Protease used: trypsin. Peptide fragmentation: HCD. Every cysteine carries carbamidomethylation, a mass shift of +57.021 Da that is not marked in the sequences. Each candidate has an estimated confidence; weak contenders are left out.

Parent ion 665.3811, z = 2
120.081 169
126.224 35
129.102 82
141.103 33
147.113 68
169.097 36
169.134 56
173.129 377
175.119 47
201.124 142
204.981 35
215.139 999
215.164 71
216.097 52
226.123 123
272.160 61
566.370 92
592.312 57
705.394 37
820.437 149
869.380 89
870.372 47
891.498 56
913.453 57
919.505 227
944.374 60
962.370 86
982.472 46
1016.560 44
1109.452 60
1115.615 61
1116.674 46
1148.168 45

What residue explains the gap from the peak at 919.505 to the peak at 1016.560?
The match is proline (P): gap 97.055, residue mass 97.053.

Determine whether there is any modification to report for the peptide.
No modification to report.

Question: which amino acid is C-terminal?
Valine (V)

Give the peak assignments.
215.139 is y2 +PV | 592.312 is b6 | 705.394 is b7 +L | 820.437 is b8 +D | 919.505 is b9 +V | 1016.560 is b10 +P | 1115.615 is b11 +V

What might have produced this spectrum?
GHAVNLLDVPVPV (prob. 0.99)

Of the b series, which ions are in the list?
b6, b7, b8, b9, b10 and b11.

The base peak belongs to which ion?
The ion at m/z 215.139 is y2, corresponding to the last 2 residues (PV), charge 1+.

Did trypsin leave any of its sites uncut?
Count: 0.